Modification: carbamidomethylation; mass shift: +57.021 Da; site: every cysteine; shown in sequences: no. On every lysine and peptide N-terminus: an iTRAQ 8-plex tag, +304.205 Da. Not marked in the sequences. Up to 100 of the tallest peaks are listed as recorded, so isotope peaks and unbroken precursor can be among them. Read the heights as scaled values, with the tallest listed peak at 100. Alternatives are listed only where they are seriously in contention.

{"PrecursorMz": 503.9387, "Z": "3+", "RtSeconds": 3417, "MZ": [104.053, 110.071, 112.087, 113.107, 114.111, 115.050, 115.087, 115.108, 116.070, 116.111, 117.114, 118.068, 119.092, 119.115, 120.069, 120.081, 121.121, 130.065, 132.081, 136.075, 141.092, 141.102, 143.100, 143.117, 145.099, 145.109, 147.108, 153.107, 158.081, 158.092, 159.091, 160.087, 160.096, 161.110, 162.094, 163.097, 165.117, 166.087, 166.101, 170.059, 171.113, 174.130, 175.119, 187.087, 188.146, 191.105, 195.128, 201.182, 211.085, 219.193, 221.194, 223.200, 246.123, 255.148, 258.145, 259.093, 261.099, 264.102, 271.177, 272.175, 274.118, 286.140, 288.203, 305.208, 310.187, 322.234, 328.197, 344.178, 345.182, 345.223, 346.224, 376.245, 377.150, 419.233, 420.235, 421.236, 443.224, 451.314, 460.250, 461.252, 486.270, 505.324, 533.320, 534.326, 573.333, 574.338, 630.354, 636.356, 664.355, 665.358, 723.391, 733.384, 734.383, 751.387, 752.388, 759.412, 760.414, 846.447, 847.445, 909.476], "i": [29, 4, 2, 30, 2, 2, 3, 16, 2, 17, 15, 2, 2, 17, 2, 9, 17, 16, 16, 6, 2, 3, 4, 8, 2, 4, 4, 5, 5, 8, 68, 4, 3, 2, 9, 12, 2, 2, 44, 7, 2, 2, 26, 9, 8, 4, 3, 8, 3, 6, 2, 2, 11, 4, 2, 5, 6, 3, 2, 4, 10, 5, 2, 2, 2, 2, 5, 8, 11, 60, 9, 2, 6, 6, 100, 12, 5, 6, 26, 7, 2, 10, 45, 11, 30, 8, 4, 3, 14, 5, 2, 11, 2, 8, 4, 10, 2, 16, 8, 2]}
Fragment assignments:
175.119 y1 +R
288.203 y2 +I
345.223 y3 +G
460.250 y4 +N[Deamidated]
573.333 y5 +I
759.412 y6 +W
846.447 y7 +S
420.235 b1 +D
533.320 b2 +L
664.355 b3 +M
751.387 b4 +S
158.092 y1-17
271.177 y2-17
328.197 y3-17
443.224 y4-17
733.384 b4-18
636.356 a3
143.117 int. GI-28
171.113 int. GI
246.123 int. SW-28
274.118 int. SW
286.140 int. IN[Deamidated]G
104.053 Imm-M
112.087 Imm-R-17
159.091 Imm-W
113.107 reporter ion
114.111 reporter ion
115.108 reporter ion
116.111 reporter ion
117.114 reporter ion
119.115 reporter ion
121.121 reporter ion
160.096 Imm-W 13C
346.224 y3 13C
421.236 b1 13C
461.252 y4 13C
534.326 b2 13C
574.338 y5 13C
665.358 b3 13C
734.383 b4-18 13C
752.388 b4 13C
760.414 y6 13C
847.445 y7 13C
Candidate: DLMSWIN[Deamidated]GIR (very strong)
Mods: deamidation on N7 | Elemental formula: C60[13C]7H108N17[15N]O19S | Calculated monoisotopic mass: 1508.7964 Da | Error: -1.4 ppm | Matched intensity: 69% | Cleavages seen: 9 of 9 | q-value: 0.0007

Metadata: The enzyme used for digestion was trypsin. Analysis was carried out on Q Exactive.